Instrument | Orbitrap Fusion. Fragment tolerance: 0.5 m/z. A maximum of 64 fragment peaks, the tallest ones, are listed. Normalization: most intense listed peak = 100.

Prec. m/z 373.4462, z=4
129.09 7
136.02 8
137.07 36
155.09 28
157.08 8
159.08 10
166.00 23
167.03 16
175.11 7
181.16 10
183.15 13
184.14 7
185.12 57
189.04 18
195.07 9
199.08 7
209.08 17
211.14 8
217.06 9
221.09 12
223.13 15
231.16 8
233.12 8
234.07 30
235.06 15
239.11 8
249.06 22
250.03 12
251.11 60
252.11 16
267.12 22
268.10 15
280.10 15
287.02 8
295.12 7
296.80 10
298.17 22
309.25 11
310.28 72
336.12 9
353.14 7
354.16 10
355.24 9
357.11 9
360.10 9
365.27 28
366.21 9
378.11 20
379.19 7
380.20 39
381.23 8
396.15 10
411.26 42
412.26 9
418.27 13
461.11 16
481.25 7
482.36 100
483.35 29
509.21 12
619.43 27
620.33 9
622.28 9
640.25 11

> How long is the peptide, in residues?
The peptide is 12 residues long.

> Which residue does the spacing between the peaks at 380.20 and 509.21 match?
The difference is 129.01, which corresponds to glutamate (E), residue mass 129.04.

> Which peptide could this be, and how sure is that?
IHEEFSEHALLR[Label:13C(6)15N(4)] [99%]

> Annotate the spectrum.
185.12 y1, 223.13 a2, 233.12 b2-H2O, 251.11 b2, 298.17 y2, 310.28 y5++, 380.20 b3, 381.23 b3 iso1, 411.26 y3, 412.26 y3 iso1, 418.27 y7++, 481.25 a4, 482.36 y4, 483.35 y4 iso1, 509.21 b4, 619.43 y5, 620.33 y5 iso1

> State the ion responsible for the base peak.
Assignment for m/z 482.36: y4, i.e. the last 4 residues (ALLR), charge 1+.